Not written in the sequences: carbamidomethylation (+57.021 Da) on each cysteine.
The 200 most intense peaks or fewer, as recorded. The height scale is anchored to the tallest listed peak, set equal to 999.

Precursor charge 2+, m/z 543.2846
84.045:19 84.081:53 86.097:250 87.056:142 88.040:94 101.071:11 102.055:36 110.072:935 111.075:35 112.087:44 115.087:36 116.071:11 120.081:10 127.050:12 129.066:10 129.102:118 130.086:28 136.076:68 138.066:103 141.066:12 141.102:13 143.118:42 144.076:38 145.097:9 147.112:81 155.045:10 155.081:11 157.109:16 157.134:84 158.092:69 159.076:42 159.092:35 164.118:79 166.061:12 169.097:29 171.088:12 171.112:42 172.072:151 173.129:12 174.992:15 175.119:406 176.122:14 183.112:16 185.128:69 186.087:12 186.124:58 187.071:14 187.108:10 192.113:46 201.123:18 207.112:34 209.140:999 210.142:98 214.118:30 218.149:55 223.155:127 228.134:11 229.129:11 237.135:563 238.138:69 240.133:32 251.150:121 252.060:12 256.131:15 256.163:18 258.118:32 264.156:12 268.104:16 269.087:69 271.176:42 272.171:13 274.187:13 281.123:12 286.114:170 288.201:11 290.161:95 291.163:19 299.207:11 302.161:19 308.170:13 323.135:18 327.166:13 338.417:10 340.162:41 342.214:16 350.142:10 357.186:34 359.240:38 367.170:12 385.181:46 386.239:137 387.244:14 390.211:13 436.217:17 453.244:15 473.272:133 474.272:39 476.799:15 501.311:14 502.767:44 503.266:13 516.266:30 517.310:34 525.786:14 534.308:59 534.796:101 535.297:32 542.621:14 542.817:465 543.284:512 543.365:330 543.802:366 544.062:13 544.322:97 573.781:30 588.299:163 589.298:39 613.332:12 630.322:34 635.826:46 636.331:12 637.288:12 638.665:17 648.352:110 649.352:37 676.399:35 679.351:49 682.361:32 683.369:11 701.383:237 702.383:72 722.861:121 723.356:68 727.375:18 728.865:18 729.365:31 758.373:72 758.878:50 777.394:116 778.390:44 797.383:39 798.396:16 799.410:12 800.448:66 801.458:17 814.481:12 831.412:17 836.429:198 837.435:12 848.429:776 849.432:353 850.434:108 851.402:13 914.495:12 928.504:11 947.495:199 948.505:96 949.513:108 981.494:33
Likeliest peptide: NGNVLDSPAAK
Match confidence: near certain
Monoisotopic mass: 1084.5513 Da | Protein's organism: Frankia alni | Observed mass: 1084.555 Da | Order not fixed by the main ion series: N1-G2
Fragment annotation: imm K-NH3 (84.081), imm L/I (86.097), a1 (87.056), imm D (88.040), y1-H2O (129.102), y1-NH3 (130.086), a2 (144.076), y1 (147.112), b2-NH3 (155.045), b2 (172.072), y2-NH3 (201.123), y2 (218.149), y5-H2O++ (228.134), int PAA (240.133), int SPA (256.131), a3 (258.118), b3-H2O (268.104), b3-NH3 (269.087), y3-H2O (271.176), b3 (286.114), int SPAA (327.166), a4 (357.186), b4-H2O (367.170), b4 (385.181), y4 (386.239), y4 M+1 (387.244), y5 (473.272), y5 M+1 (474.272), prec++ (543.284), y6 (588.299), y6 M+1 (589.298), y7 (701.383), y7 M+1 (702.383), b8 (797.383), y8 (800.448), y8 M+1 (801.458), y9 (914.495)

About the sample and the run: The sample was obtained from Frankia alni ACN14a. Proteins briefly run into SDS-PAGE, excised as a single band, trypsin-digested; peptides analysed by nanoLC-MS/MS on a Q Exactive HF. Sample conditions: strain: ACN14a. The digest was prepared with trypsin.